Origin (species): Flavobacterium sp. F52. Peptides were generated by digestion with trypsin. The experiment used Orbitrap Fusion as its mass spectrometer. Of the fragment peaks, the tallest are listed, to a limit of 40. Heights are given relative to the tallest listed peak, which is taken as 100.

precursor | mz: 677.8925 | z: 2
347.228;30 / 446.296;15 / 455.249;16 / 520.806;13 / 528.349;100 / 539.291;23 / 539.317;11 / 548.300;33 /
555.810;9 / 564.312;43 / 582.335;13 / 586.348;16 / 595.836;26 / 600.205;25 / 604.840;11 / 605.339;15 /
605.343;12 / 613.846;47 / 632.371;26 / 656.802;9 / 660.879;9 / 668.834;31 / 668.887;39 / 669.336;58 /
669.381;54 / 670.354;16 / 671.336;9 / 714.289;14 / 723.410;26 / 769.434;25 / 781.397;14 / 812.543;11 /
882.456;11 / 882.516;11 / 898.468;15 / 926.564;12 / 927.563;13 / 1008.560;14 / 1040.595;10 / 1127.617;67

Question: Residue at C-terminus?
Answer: Residue: lysine (K).

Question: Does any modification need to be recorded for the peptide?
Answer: No, nothing to report.

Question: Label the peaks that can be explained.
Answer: y(10) at 1127.617; parent-NH3^2 at 669.381; y(11)^2 at 613.846; y(10)^2 at 564.312; parent-H2O^2 at 668.887; b(10)^2 at 548.300; y(3) at 347.228; b(7) at 723.410; b(11)-H2O^2 at 595.836; y(5) at 632.371; y(6) at 769.434; b(10)-H2O^2 at 539.291; b(6) at 586.348; b(8)^2 at 455.249; b(11)^2 M+1 at 605.339; y(4) at 446.296; b(9) at 1008.560; b(11)^2 M+1 at 605.343; y(7) at 882.516; b(11)^2 at 604.840

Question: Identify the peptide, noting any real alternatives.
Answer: KVSGTLHWVSIK, probability 0.99

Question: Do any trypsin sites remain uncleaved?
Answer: Missed sites: 1, after K1.